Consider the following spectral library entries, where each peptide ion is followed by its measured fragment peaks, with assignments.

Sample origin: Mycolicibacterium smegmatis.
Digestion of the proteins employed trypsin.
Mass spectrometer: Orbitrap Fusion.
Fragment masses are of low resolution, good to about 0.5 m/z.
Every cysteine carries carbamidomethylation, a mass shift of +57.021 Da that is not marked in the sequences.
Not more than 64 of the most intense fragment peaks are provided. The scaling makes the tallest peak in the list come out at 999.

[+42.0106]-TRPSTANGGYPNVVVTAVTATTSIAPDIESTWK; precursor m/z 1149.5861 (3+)
159.12  120 imm(W)
171.13  91
173.15  93
175.13  107
183.09  83
185.13  108
199.15  118 b3 2+
201.14  119
212.12  159
213.16  90
254.16  120
272.19  143 a2
282.21  101 b2-H2O
283.22  135 b2-NH3
284.17  111
298.23  119
300.16  132 b2
311.14  223
355.19  100
371.21  131
397.22  77 b3
410.26  161
434.26  93 y3
442.49  78 b9 2+
455.28  149
509.36  102
521.25  221 y4
523.37  86
583.36  102
592.41  133
629.73  133 b12 2+
650.36  111 y5
656.49  129 b6
665.57  126
670.52  83
679.35  990 b13 2+
679.98  461
720.26  105
729.05  624 b14 2+
763.41  125 y6
778.59  282 b15 2+
811.40  79 y15 2+
819.85  163
820.50  173
829.12  225 b16 2+
855.67  619 b17-H2O 2+
884.44  87 b9
914.13  85 b18 2+
964.67  97 b19 2+
975.51  667 y8
976.53  214 y8 13C
1019.65  140
1030.51  77 b10-NH3
1046.53  512 y9
1047.53  999 b10
1048.53  287 b10 13C
1092.32  89 b22-H2O 2+
1159.61  201 y10
1160.68  78 y10 13C
1246.67  235 y11
1258.65  115 b12
1347.62  95 y12
1357.66  195 b13
1358.58  112 b13 13C
Chance of being right: 99%

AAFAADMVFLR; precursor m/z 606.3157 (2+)
120.22  684 imm(F)
129.17  97
130.11  92
136.06  146
141.04  115
143.10  522 b2
144.17  77
157.10  105 y1-H2O
159.07  192
171.11  207
175.14  426 y1
185.23  104
187.08  118
191.10  362
199.15  77
201.17  242
219.07  267
227.22  111
228.19  93
229.14  130
244.25  155
245.18  238
272.16  113 b3-H2O
288.24  209 y2
290.15  500 b3
316.24  105
318.19  110
333.12  131 a4 or y5 2+
341.25  170
359.22  102
361.15  121 b4
389.19  115
418.26  162 y3-NH3
428.14  111
432.35  225 b5
435.20  274 y3
451.47  75
454.31  109
523.26  107
528.37  90
534.31  213 y4
540.22  85
545.37  97
546.31  91
594.25  87
599.41  146
632.31  77
633.37  142
665.39  615 y5
666.35  96 y5 13C
768.58  79
780.42  603 y6
781.43  161 y6 13C
851.44  999 y7
852.39  214 y7 13C
877.42  134
878.49  278
879.52  99
922.56  940 y8
923.51  235 y8 13C
976.58  86
977.69  83
1069.58  218 y9
1070.65  78 y9 13C
Chance of being right: 99%